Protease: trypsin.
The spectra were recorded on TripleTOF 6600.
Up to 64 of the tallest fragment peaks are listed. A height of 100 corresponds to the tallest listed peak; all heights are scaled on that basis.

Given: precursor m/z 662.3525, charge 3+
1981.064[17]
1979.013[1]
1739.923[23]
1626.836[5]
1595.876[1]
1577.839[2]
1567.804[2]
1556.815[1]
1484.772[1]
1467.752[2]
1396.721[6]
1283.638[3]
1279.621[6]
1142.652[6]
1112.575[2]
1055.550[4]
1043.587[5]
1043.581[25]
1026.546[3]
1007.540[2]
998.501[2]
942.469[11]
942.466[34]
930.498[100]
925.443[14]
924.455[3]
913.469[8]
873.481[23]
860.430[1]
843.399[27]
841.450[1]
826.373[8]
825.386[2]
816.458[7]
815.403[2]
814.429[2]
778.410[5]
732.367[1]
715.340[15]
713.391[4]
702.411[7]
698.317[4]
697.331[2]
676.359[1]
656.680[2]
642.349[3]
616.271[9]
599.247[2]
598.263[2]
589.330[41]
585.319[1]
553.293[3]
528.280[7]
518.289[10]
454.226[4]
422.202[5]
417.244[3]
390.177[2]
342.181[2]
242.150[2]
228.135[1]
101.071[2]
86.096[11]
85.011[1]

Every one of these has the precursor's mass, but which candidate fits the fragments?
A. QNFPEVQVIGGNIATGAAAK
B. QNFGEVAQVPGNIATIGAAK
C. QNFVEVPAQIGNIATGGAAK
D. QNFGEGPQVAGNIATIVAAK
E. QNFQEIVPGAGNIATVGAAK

A; QNFPEVQVIGGNIATGAAAK. How many b and y ions does each candidate match? 20 for A, 2 for B, 2 for C, 2 for D and 2 for E.

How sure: 0.99
Labelled peaks:
ion	m/z
y(5)+	417.244
y(6)+ +T	518.289
y(7)+ +A	589.330
y(8)+ +I	702.411
y(9)+ +N	816.458
y(10)+ +G	873.481
y(11)+ +G	930.498
y(12)+ +I	1043.587
y(13)+ +V	1142.652
y(17)+	1595.876
b(3)+ +QNF	390.177
b(5)+ +PE	616.271
b(6)+ +V	715.340
b(7)+ +Q	843.399
b(8)+ +V	942.469
b(9)+ +I	1055.550
b(10)+ +G	1112.575
b(12)+ +GN	1283.638
b(13)+ +I	1396.721
b(14)+ +A	1467.752
y(11)-NH3+	913.469
y(12)-NH3+	1026.546
b(5)-H2O+	598.263
b(5)-NH3+	599.247
b(6)-H2O+	697.331
b(6)-NH3+	698.317
b(7)-H2O+	825.386
b(7)-NH3+	826.373
b(8)-H2O+	924.455
b(8)-NH3+	925.443
a(1)+	101.071
a(7)+	815.403
parent-NH3+++	656.680
internal VQ	228.135
internal PEVQ	454.226
internal PEVQV	553.293
imm L/I	86.096